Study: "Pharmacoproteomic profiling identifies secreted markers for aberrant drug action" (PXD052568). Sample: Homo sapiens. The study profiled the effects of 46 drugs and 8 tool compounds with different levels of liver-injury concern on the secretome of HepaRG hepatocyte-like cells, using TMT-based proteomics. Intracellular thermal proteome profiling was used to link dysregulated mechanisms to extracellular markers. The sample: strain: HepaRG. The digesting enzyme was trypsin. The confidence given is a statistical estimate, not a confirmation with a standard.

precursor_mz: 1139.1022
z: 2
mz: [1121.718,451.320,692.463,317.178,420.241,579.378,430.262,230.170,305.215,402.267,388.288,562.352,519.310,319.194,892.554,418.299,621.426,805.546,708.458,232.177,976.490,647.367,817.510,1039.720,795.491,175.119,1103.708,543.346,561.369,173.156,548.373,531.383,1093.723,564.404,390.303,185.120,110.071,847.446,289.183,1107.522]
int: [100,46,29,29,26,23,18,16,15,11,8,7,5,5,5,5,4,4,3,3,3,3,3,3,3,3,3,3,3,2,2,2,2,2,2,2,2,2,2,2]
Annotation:
mz,ion
451.320,y_1 +K(+304.21)
564.404,y_2 +L
621.426,y_3 +G
708.458,y_4 +S
795.491,y_5 +S
420.241,b_1 +(+304.21)-N(+0.98)
519.310,b_2 +V
647.367,b_3 +Q
847.446,b_5 +AE
976.490,b_6 +E
1107.522,b_7 +M
305.215,tag ion
Peptide call: (+304.21)-N(+0.98)VQAEEMVEFSSGLK(+304.21) 0.99
Mods: a TMTpro tag on the N-terminus, deamidation on N1 and a TMTpro tag on K15
Monoisotopic mass: 2276.1855 Da
Precursor error: +1.9 ppm
Share of listed intensity explained: 28%
Backbone bonds with an ion: 11 of 14
Protein match: ATP synthase F(1) complex subunit alpha, mitochondrial (ATP5F1A, P25705)
Residues: 89-103
Precursor neutral mass: 2276.190 Da
Residues the ladder does not order: A4-E5, V8-F10